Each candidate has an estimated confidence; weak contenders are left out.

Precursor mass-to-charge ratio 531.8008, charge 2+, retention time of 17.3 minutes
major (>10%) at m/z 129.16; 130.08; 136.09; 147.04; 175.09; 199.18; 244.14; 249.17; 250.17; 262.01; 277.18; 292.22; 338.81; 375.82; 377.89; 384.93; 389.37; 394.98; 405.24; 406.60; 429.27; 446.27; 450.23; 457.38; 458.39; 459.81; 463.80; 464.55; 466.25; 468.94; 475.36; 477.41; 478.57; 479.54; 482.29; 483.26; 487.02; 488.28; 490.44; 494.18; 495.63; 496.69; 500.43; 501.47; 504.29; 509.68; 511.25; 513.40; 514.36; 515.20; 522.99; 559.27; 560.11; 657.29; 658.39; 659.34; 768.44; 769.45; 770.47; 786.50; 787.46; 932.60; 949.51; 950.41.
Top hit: IYQVINGQK
Probability: 0.99
Modifications: none
Monoisotopic mass: 1061.5869 Da
Mass error: +0.1 ppm
Share of listed intensity explained: 50%
Organism: Ruminiclostridium cellulolyticum
Observed mass: 1061.587 Da
Order taken from the database: N6-Q8
Fragment ions:
129.16,y1-H2O
136.09,Y immonium
147.04,y1
249.17,a2
277.18,b2
405.24,b3
429.27,y4-NH3
446.27,y4
475.36,y8(2+)
504.29,b4
522.99,precursor-H2O(2+)
559.27,y5
560.11,y5 iso1
658.39,y6
659.34,y6 iso1
769.45,y7-NH3
786.50,y7
787.46,y7 iso1
949.51,y8
950.41,y8 iso1

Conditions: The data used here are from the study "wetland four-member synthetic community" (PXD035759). Conditions of this sample: organism: Ruminiclostridium cellulolyticum + Desulfovibrio vulgaris + Methanospirillum hungatei + Methanosaeta concilii; strain: H10 + Hildenborough + JF-1 + GP6; material: cells (quad-culture cell pellet); medium: modified VM medium with 10 g/L cellulose. The protease here was trypsin. Instrument: LTQ Orbitrap Elite (fragmentation by HCD). Expect fragment mass errors of up to 0.5 m/z.